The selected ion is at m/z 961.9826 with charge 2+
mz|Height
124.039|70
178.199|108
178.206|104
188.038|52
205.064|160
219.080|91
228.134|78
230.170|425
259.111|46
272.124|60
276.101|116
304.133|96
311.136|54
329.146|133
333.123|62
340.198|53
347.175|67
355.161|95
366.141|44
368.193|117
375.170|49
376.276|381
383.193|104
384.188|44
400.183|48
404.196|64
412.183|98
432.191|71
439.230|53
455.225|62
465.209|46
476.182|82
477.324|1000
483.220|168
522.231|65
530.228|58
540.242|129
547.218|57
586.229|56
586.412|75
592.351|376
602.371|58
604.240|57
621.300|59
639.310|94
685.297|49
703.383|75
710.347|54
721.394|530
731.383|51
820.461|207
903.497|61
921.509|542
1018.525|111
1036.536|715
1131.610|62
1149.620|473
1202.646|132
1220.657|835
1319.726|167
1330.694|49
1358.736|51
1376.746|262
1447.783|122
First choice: GDVGM[Oxidation]AGVAIDTVEDTK[TMT6plex] 0.99
Modified residues: oxidation on M5 and a TMT 6/10/11-plex tag on K17; Chemical formula: C77[13C]4H136N19[15N]O31S; Intensity explained: 83%
Marked peaks: 376.276 -> y1 | 477.324 -> y2 | 592.351 -> y3 | 721.394 -> y4 | 820.461 -> y5 | 921.509 -> y6 | 1036.536 -> y7 | 1149.620 -> y8 | 1220.657 -> y9 | 1319.726 -> y10 | 1376.746 -> y11 | 1447.783 -> y12 | 272.124 -> b3 | 329.146 -> b4 | 476.182 -> b5 | 547.218 -> b6 | 604.240 -> b7 | 703.383 -> y4-H2O | 903.497 -> y6-H2O | 1018.525 -> y7-H2O | 1131.610 -> y8-H2O | 1202.646 -> y9-H2O | 1358.736 -> y11-H2O | 311.136 -> b4-H2O | 412.183 -> b5-CH4SO | 483.220 -> b6-CH4SO | 540.242 -> b7-CH4SO | 586.229 -> b7-H2O | 639.310 -> b8-CH4SO | 685.297 -> b8-H2O | 710.347 -> b9-CH4SO | 205.064 -> GM[Oxidation] internal | 219.080 -> M[Oxidation]A internal | 228.134 -> AGV internal | 276.101 -> GM[Oxidation]A internal | 304.133 -> VGM[Oxidation] internal | 333.123 -> GM[Oxidation]AG internal | 375.170 -> VGM[Oxidation]A internal | 230.170 -> tag ion

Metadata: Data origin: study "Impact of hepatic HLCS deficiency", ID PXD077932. The sample was sourced from Mus musculus. Sample conditions: run type: fraction series; material: liver; genotype: Hlcs floxed; time: 24 h fasted; tmt mix: eGFP-injected control and iCre-injected Hlcs liver knockout; fraction: 13. Cleaved with trypsin. Measured on Orbitrap Fusion Lumos (HCD).